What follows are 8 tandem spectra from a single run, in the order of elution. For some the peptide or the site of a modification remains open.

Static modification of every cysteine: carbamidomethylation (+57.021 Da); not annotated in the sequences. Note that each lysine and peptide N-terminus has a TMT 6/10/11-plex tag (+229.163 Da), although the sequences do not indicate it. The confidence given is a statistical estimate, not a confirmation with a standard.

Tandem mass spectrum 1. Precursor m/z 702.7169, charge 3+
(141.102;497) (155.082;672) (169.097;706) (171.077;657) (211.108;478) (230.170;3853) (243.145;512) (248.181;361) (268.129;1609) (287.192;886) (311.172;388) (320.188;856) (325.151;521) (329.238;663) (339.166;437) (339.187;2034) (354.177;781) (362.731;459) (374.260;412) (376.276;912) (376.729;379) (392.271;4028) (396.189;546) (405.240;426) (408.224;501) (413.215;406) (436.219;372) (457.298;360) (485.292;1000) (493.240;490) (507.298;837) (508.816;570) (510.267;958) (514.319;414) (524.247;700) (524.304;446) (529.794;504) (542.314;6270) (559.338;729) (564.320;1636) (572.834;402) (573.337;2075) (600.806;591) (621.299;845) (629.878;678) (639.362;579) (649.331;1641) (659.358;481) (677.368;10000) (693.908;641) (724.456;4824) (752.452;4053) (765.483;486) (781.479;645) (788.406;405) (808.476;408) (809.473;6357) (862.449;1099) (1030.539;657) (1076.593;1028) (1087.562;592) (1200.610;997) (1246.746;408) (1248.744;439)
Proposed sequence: no confident match

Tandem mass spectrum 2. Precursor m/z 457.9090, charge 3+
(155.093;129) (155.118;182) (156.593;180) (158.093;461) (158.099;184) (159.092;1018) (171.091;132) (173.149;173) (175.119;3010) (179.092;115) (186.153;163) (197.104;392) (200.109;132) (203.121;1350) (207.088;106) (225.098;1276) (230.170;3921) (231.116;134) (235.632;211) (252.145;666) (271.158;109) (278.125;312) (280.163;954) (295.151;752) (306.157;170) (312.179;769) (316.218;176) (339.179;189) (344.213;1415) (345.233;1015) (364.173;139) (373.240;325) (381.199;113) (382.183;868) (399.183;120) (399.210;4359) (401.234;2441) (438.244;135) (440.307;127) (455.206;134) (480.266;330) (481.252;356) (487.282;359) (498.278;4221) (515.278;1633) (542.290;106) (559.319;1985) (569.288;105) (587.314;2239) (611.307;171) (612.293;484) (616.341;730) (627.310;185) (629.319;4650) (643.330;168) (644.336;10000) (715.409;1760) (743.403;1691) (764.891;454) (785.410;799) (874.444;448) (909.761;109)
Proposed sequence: NGWGVMVSHR [99%]
What each peak is:
y2(2+): 156.593
y1-NH3: 158.093
immonium W: 159.092
y1: 175.119
SH-CO internal: 197.104
y3(2+): 200.109
VM-CO internal: 203.121
SH-H2O internal: 207.088
SH internal: 225.098
cleaved tag: 230.170
VM internal: 231.116
y2-NH3: 295.151
y5-H2O(2+): 306.157
y2: 312.179
a1: 316.218
b1: 344.213
a2: 373.240
y3-H2O: 381.199
y3-NH3: 382.183
y3: 399.210
b2: 401.234
MVSH internal: 455.206
y4-H2O: 480.266
y4-NH3: 481.252
y4: 498.278
a3: 559.319
b3: 587.314
y5-H2O: 611.307
y5-NH3: 612.293
a4: 616.341
b4-NH3: 627.310
y5: 629.319
b4: 644.336
a5: 715.409
b5: 743.403
y7: 785.410
b6: 874.444

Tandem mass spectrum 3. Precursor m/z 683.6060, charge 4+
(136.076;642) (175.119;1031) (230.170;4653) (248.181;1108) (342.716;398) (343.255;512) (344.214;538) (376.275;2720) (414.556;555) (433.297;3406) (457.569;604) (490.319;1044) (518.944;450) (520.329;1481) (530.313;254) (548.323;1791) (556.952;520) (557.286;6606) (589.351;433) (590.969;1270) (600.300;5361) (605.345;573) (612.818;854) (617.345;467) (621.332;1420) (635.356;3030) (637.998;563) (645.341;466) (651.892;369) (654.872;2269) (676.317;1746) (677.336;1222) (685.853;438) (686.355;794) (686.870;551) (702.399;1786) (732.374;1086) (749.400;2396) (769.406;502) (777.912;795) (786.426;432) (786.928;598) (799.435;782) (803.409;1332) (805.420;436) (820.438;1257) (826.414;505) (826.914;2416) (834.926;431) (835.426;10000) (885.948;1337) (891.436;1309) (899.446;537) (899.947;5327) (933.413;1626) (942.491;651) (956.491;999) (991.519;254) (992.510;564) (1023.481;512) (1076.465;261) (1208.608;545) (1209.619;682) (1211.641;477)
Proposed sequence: RQAQQERDELADEIANSS[+27.9949]GK [75%] / RQAQQERDELADEIANS[+27.9949]SGK [15%]
What each peak is for the first candidate:
cleaved tag: 230.170
y1: 376.275
b8(3+): 414.556
y2: 433.297
b9(3+): 457.569
b11(3+): 518.944
y3-H2O: 530.313
y3: 548.323
b12(3+): 557.286
b13(3+): 600.300
b8-NH3(2+): 612.818
y4-H2O: 617.345
b8(2+): 621.332
y4: 635.356
b14(3+): 637.998
b9-NH3(2+): 677.336
b9(2+): 685.853
y5-NH3: 732.374
y5: 749.400
b11-NH3(2+): 769.406
b11(2+): 777.912
y6: 820.438
b12-H2O(2+): 826.414
b12-NH3(2+): 826.914
b12(2+): 835.426
b13-NH3(2+): 891.436
b13(2+): 899.947
b14(2+): 956.491

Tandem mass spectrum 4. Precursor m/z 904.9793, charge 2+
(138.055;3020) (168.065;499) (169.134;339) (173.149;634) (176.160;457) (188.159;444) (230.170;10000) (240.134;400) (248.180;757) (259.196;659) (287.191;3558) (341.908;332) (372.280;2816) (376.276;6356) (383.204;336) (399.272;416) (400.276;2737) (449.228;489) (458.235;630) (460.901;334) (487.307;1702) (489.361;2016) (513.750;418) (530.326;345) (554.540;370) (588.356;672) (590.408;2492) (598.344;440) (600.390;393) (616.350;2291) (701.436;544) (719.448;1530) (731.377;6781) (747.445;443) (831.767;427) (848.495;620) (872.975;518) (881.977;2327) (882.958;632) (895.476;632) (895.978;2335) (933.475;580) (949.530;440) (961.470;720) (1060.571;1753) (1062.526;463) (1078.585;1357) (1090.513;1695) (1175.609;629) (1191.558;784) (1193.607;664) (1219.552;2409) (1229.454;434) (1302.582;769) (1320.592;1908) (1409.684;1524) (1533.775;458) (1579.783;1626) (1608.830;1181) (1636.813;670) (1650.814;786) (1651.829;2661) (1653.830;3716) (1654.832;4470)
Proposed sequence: GLSEDT[+27.9949]TEETLK [80%] / GLSEDTT[+27.9949]EETLK [10%]
What each peak is for the first candidate:
cleaved tag: 230.170
a1: 259.196
b1: 287.191
a2: 372.280
y1: 376.276
b2: 400.276
b3: 487.307
y2: 489.361
a4: 588.356
y3: 590.408
b4-H2O: 598.344
b4: 616.350
y4-H2O: 701.436
y4: 719.448
b5: 731.377
y5: 848.495
p-H2O(2+): 895.978
a7: 933.475
y6: 949.530
b7: 961.470
y7-H2O: 1060.571
y7: 1078.585
b8: 1090.513
y8-H2O: 1175.609
a9: 1191.558
y8: 1193.607
b9: 1219.552
b10-H2O: 1302.582
b10: 1320.592
y10: 1409.684

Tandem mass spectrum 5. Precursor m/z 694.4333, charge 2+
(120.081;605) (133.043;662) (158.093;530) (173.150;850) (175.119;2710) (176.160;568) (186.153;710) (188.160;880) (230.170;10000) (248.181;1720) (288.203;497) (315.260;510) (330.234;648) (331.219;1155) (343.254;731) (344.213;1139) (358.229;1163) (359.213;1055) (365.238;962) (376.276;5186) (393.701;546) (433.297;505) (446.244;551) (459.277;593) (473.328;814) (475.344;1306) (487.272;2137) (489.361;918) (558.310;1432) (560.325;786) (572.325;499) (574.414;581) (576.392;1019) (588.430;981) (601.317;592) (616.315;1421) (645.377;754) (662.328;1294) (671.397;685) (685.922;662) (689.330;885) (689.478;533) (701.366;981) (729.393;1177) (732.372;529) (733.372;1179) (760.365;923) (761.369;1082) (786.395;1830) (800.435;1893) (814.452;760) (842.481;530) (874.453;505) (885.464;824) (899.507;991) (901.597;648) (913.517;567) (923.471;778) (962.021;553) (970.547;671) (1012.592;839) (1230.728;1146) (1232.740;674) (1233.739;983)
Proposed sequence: QQ[+0.9840]ALEVIK [50%] / Q[+0.9840]QALEVIK [45%]
What each peak is for the first candidate:
cleaved tag: 230.170
a1: 330.234
b1: 358.229
y1: 376.276
a2: 459.277
b2: 487.272
y2: 489.361
b3: 558.310
y3: 588.430
b4: 671.397
p-NH3(2+): 685.922
b5: 800.435
b6: 899.507
y6: 901.597
b7: 1012.592

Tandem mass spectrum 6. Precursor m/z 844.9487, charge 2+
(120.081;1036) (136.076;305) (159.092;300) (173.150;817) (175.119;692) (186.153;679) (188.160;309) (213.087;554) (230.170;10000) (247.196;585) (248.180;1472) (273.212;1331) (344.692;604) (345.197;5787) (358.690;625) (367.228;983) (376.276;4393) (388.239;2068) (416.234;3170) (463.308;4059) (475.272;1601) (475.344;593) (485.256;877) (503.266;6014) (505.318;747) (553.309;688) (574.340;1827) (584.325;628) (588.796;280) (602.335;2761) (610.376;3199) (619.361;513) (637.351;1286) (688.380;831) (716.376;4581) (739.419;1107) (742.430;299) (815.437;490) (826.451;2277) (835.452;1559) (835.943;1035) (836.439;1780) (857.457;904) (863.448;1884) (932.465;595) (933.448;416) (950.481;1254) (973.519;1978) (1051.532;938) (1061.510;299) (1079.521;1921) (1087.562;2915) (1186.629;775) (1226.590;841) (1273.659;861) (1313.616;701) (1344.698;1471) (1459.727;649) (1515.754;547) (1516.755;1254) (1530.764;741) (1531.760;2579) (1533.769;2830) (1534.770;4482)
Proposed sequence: DASVNFSEFSK [99%]
What each peak is:
immonium F: 120.081
cleaved tag: 230.170
b1: 345.197
y1: 376.276
a2: 388.239
b2: 416.234
y2: 463.308
a3: 475.272
b3-H2O: 485.256
b3: 503.266
a4: 574.340
b4-H2O: 584.325
b4: 602.335
y3: 610.376
a5: 688.380
b5: 716.376
y4: 739.419
y5: 826.451
a6: 835.452
p-H2O(2+): 835.943
p-NH3(2+): 836.439
b6: 863.448
b7-H2O: 932.465
b7-NH3: 933.448
b7: 950.481
y6: 973.519
a8: 1051.532
b8-H2O: 1061.510
b8: 1079.521
y7: 1087.562
y8: 1186.629
b9: 1226.590
y9: 1273.659
b10: 1313.616
y10: 1344.698

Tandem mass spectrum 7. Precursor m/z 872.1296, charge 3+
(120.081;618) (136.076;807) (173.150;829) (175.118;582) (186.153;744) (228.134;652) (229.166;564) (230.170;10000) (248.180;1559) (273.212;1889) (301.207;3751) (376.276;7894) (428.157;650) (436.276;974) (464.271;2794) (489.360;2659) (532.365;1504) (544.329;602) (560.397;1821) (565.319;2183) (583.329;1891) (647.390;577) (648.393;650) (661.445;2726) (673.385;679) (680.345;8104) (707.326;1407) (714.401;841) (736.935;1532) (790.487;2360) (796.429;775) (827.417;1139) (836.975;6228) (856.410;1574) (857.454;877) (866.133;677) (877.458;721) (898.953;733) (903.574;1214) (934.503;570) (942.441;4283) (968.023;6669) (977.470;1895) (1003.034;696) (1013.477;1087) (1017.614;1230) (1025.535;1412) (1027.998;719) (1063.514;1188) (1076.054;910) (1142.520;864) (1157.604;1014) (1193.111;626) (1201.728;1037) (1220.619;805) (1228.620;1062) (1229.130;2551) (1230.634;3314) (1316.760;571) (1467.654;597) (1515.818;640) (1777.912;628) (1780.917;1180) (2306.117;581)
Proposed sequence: AYTN[+0.9840]FDAERDALNIETAIK [99%]
What each peak is:
immonium F: 120.081
immonium Y: 136.076
LN internal: 228.134
cleaved tag: 230.170
a1: 273.212
b1: 301.207
y1: 376.276
a2: 436.276
b2: 464.271
y2: 489.360
y3: 560.397
b3: 565.319
y4: 661.445
b4: 680.345
b10(2+): 707.326
y11(2+): 736.935
y5: 790.487
b5: 827.417
y13(2+): 836.975
b13(2+): 856.410
p-H2O(3+): 866.133
y6: 903.574
b6: 942.441
y15(2+): 968.023
b15(2+): 977.470
b7: 1013.477
y7: 1017.614
y16(2+): 1025.535
b16(2+): 1027.998
b17(2+): 1063.514
y17(2+): 1076.054
b8: 1142.520
y9: 1201.728
y10: 1316.760
b11-NH3: 1467.654

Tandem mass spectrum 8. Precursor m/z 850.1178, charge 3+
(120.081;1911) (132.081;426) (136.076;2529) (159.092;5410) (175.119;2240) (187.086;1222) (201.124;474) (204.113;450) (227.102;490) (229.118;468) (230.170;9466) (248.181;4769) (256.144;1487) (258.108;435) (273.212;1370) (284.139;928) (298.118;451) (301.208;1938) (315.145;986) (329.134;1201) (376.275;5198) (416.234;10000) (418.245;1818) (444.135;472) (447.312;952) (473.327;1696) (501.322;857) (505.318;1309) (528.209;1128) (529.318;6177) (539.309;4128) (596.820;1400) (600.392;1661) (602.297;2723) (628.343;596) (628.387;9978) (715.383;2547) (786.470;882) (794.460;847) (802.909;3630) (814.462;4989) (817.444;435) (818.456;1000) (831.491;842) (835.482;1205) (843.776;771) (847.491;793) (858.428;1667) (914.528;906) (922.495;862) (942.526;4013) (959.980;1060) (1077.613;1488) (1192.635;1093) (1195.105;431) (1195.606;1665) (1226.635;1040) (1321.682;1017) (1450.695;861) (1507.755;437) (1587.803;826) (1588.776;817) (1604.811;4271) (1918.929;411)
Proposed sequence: ADLVWQPWEDLESSREK via the M+2 peak [99%]
What each peak is:
immonium W: 159.092
DL-CO internal: 201.124
DL internal: 229.118
cleaved tag: 230.170
PW-CO internal: 256.144
a1: 273.212
PW internal: 284.139
b1: 301.208
WQ internal: 315.145
y1: 376.275
b2: 416.234
y5(2+): 418.245
a3: 501.322
y2: 505.318
PWED internal: 528.209
b3: 529.318
y7(2+): 539.309
y8(2+): 596.820
a4: 600.392
b4: 628.387
a5: 786.470
y11(2+): 802.909
b5: 814.462
y5-NH3: 818.456
y5: 835.482
p-NH3(3+): 843.776
y12-NH3(2+): 858.428
a6: 914.528
b6: 942.526
y13(2+): 959.980
y7: 1077.613
y8: 1192.635
y9: 1321.682
y10: 1507.755
y11: 1604.811

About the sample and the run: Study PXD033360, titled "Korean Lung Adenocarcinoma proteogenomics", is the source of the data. The analysed material came from Homo sapiens. Digestion protease: trypsin. Acquired on Q Exactive with HCD.